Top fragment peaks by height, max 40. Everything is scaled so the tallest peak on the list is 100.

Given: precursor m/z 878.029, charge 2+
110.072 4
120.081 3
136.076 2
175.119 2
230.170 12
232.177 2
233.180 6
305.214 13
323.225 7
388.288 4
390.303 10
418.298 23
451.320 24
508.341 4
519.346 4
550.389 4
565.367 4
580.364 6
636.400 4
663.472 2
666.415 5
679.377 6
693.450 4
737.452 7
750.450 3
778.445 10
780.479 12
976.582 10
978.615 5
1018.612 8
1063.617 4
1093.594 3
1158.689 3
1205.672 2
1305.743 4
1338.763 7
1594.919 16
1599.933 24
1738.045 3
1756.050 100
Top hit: [+304.2071]-LFTAPEEIVK[+304.2071]
Est. probability: 0.99
Molecular formula: C70[13C]14H137N13[15N]4O22 | Intensity explained: 28% | Backbone bonds with an ion: 7 of 9 | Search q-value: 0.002 | Protein's organism: Python bivittatus | Neutral mass: 1754.043 Da | Order not fixed by the main ion series: P5-E7
Annotation: {"120.081": "F immonium", "305.214": "intact tag", "390.303": "a1", "418.298": "b1", "451.320": "y1", "550.389": "y2", "565.367": "b2", "663.472": "y3", "666.415": "b3", "737.452": "b4", "1018.612": "y6", "1205.672": "b8"}

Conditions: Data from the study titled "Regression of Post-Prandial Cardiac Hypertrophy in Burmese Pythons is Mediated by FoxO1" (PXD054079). This sample is of Python bivittatus origin. Recorded for this sample: material: heart ventricle tissue; mixed: pooled feeding timepoints (TMT multiplex). Digestion: trypsin. MS used: Q Exactive HF-X. Processing: isotope clusters collapsed and converted to charge 1; other peaks left as measured.